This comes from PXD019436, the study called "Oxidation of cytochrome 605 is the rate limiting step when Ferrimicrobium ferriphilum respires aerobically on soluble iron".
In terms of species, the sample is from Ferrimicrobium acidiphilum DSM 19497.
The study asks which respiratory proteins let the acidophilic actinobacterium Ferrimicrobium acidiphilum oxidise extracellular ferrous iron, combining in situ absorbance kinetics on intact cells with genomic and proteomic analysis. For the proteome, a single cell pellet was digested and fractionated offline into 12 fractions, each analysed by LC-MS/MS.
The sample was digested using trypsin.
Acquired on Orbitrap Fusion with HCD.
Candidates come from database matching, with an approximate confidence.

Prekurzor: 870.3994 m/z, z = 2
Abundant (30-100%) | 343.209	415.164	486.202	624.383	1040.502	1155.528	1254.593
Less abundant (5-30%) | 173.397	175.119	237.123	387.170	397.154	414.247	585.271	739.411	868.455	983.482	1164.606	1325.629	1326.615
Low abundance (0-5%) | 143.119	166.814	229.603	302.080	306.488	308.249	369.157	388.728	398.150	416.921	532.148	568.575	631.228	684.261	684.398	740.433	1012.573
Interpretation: C[Pyro-carbamidomethyl]ASLAVDGDEDPLAPAR [leaning]
Peak identities: y1 = 175.119, b3 = 302.080, y3 = 343.209, a4 = 387.170, b4-H2O = 397.154, y4 = 414.247, b4 = 415.164, b5 = 486.202, b6 = 585.271, y6 = 624.383, y7 = 739.411, y8 = 868.455, y9 = 983.482, y10 = 1040.502, y11 = 1155.528, y12 = 1254.593, y13 = 1325.629